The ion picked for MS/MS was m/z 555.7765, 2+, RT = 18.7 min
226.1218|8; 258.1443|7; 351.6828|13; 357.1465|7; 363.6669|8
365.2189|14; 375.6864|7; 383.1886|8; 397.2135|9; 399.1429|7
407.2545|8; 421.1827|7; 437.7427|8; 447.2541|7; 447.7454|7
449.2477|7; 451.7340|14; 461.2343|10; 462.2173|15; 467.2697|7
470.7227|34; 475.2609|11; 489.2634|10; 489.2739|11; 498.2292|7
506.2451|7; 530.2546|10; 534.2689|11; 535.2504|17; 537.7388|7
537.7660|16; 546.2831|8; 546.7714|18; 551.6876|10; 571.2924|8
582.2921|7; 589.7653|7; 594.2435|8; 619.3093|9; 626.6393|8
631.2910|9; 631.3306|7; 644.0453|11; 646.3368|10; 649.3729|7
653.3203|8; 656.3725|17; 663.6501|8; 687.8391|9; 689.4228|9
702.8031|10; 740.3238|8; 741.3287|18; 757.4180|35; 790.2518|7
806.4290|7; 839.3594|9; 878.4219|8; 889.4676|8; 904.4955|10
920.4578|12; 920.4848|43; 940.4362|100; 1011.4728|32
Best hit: VASLRETYGD, 99%
Modifications: none
Formula: C47H75N13O18
Calculated monoisotopic mass: 1109.5353 Da
Share of listed intensity explained: 41%
Bond coverage: 8 of 9
Protein: Albumin (ALB, P02769)
Location: 101-110
Taxon: Bos taurus
Termini: one end was not made by the enzyme
Fragment annotation:
226.1218|8 "?"; 258.1443|7 "b3"; 351.6828|13 "?"; 357.1465|7 "?"; 363.6669|8 "?"
365.2189|14 "?"; 375.6864|7 "?"; 383.1886|8 "?"; 397.2135|9 "?"; 399.1429|7 "?"
407.2545|8 "?"; 421.1827|7 "?"; 437.7427|8 "?"; 447.2541|7 "?"; 447.7454|7 "?"
449.2477|7 "?"; 451.7340|14 "b8-H2O++"; 461.2343|10 "?"; 462.2173|15 "?"; 467.2697|7 "?"
470.7227|34 "y8++"; 475.2609|11 "?"; 489.2634|10 "b9++"; 489.2739|11 "?"; 498.2292|7 "?"
506.2451|7 "y9++"; 530.2546|10 "?"; 534.2689|11 "?"; 535.2504|17 "?"; 537.7388|7 "?"
537.7660|16 "?"; 546.2831|8 "?"; 546.7714|18 "prec-H2O++"; 551.6876|10 "?"; 571.2924|8 "?"
582.2921|7 "?"; 589.7653|7 "?"; 594.2435|8 "?"; 619.3093|9 "?"; 626.6393|8 "?"
631.2910|9 "?"; 631.3306|7 "?"; 644.0453|11 "?"; 646.3368|10 "?"; 649.3729|7 "?"
653.3203|8 "?"; 656.3725|17 "b6"; 663.6501|8 "?"; 687.8391|9 "?"; 689.4228|9 "?"
702.8031|10 "?"; 740.3238|8 "y6"; 741.3287|18 "?"; 757.4180|35 "b7"; 790.2518|7 "?"
806.4290|7 "?"; 839.3594|9 "?"; 878.4219|8 "?"; 889.4676|8 "?"; 904.4955|10 "?"
920.4578|12 "?"; 920.4848|43 "b8"; 940.4362|100 "y8"; 1011.4728|32 "y9"

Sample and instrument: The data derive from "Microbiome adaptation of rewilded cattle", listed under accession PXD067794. Sample source (organism): Bos taurus. Sample details: material: feces; setting: rewilded free-ranging herd, forest and coastal foraging; extract: microbial cell protein, in-gel tryptic digest. Digestion: trypsin. Instrument of acquisition: timsTOF Pro.